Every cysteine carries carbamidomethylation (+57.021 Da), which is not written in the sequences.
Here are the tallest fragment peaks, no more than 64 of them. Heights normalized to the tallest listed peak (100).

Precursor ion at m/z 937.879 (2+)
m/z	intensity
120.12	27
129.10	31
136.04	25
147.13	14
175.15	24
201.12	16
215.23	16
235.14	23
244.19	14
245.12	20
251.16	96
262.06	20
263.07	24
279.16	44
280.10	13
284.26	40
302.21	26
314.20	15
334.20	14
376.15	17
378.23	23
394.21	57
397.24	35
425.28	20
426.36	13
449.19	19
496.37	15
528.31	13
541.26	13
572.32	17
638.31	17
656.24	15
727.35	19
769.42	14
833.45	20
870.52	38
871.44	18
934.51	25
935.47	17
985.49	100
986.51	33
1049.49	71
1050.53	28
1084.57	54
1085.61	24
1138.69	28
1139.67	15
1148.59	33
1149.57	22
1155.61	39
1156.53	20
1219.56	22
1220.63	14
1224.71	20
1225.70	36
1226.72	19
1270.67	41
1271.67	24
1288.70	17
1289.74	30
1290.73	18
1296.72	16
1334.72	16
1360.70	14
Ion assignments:
175.15	y1 +R
425.28	y3 +YS
572.32	y4 +F
833.45	y6 +NM[Oxidation]
934.51	y7 +T
1049.49	y8 +D
1148.59	y9 +V
1219.56	y10 +A
1334.72	y11 +D
279.16	b2 +DY
394.21	b3 +D
541.26	b4 +F
656.24	b5 +D
727.35	b6 +A
1156.53	b10
244.19	y2-H2O
245.12	y2-NH3
376.15	b3-H2O
638.31	b5-H2O
251.16	a2
120.12	imm(F)
136.04	imm(Y)
935.47	y7+i
1050.53	y8+i
1149.57	y9+i
1220.63	y10+i
Candidates:
1. DYDFDAVDTNM[Oxidation]FYSR 0.99
Chemical formula: C82H111N19O30S | Monoisotopic mass: 1873.7465 Da | Backbone bonds with an ion: 12 of 14 | Precursor neutral mass: 1873.743 Da | Residues the ladder does not order: D1-Y2, Y13-S14

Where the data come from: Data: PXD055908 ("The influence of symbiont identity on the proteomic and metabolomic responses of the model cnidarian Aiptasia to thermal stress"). Sample from Exaiptasia diaphana. Conditions of this sample: material: host tissue fraction (symbionts removed). Cleavage enzyme: trypsin. These are HCD spectra acquired on Orbitrap Fusion Lumos. Fragment masses are of low resolution, good to about 0.5 m/z.